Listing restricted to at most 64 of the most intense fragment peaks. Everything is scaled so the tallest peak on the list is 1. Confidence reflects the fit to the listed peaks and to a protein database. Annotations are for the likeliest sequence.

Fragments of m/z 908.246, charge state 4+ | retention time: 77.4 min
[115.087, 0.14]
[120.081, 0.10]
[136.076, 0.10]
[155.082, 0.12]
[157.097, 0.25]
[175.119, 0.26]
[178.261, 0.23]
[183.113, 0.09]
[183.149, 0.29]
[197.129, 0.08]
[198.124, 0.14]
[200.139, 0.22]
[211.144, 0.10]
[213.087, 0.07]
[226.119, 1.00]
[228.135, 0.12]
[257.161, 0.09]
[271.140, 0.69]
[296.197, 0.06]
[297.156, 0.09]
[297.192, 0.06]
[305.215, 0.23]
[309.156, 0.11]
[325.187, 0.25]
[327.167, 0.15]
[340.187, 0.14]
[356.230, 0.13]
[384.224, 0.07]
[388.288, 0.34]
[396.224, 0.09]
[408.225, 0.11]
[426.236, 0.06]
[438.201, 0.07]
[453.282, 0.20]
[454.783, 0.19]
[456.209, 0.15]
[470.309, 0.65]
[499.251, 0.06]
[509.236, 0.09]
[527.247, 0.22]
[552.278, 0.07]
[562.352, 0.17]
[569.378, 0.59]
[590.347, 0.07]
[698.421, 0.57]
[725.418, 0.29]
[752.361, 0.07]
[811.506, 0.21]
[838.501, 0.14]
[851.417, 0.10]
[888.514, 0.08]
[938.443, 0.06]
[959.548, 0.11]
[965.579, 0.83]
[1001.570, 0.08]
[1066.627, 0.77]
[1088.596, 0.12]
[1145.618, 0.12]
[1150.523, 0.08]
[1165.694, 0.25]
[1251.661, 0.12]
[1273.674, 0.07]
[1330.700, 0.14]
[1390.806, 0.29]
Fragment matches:
175.119 → y1
470.309 → y4
569.378 → y5
698.421 → y6
811.506 → y7
454.783 → y8++
965.579 → y9
1066.627 → y10
1165.694 → y11
1390.806 → y13
157.097 → b2
271.140 → b3
384.224 → b4
257.161 → y2-NH3
356.230 → y3-NH3
453.282 → y4-NH3
552.278 → b7-NH3
1273.674 → b22-H2O++
155.082 → internal GP
183.149 → internal PI-CO
197.129 → internal VP
198.124 → internal PQ-CO
200.139 → internal NI-CO
211.144 → internal PI
226.119 → internal PQ
228.135 → internal NI
296.197 → internal VPV
297.156 → internal APQ
309.156 → internal PQT-H2O
325.187 → internal PQV
327.167 → internal PQT
340.187 → internal PIE
396.224 → internal APQV
426.236 → internal PQVT
456.209 → internal PQTE
527.247 → internal SYIY
562.352 → internal EK[TMTpro]
725.418 → internal YEK[TMTpro]
838.501 → internal IYEK[TMTpro]
136.076 → imm Y
305.215 → whole tag
Sequence: GVNIGGAGSYIYEK[TMTpro]PQTEAPQVTGPIEVPVVR
P(correct): 90%
Modifications: a TMTpro tag on K14 | Chemical formula: C157[13C]7H262N40[15N]2O50 | Explained intensity: 81% | Measured neutral mass: 3628.955 Da

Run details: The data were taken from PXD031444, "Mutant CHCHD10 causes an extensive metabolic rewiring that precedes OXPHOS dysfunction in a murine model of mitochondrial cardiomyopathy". Material from Mus musculus was analysed. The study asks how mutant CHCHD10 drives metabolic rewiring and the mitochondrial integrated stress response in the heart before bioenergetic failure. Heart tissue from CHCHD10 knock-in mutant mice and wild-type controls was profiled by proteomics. Conditions of this sample: material: heart. Digestion protease: trypsin. MS/MS on Orbitrap Fusion Lumos, fragmentation by HCD.